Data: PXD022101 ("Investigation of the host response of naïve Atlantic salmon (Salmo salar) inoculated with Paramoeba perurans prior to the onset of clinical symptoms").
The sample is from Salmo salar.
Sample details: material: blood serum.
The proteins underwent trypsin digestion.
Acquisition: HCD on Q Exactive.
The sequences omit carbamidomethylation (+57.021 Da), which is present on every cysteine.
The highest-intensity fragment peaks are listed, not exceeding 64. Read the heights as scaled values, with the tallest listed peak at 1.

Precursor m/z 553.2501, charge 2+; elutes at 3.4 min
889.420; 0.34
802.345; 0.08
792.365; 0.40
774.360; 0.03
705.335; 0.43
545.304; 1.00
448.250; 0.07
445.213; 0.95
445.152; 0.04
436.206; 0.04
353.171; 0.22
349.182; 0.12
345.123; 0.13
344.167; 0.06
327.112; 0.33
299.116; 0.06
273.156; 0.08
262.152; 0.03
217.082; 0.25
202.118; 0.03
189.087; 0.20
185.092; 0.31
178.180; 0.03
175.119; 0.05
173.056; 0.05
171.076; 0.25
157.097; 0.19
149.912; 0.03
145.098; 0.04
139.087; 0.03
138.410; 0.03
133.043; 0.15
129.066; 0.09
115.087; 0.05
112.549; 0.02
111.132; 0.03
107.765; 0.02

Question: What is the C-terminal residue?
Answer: R = arginine.

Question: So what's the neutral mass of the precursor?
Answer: The expression (m/z − 1.00728) × 2 evaluates to 1104.486 Da.

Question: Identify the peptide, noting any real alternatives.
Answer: TDPSCPVSSR - 99%

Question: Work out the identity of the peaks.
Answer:
y_5 545.304
y_8++ 445.213
y_6 705.335
y_7 792.365
y_8 889.420
internal PSC-H2O 327.112
internal PS 185.092
b_2 217.082
y_6++ 353.171
a_2 189.087
internal PS-CO 157.097
C(cam) immonium 133.043
internal PSC 345.123
y_3 349.182
y_5++ 273.156
y_4 448.250
y_6-H2O++ 344.167
y_1 175.119
y_8-H2O++ 436.206
y_2 262.152
y_7-H2O 774.360

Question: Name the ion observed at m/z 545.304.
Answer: The signal at m/z 545.304 is annotated y_5: the last 5 residues (PVSSR), charge 1+.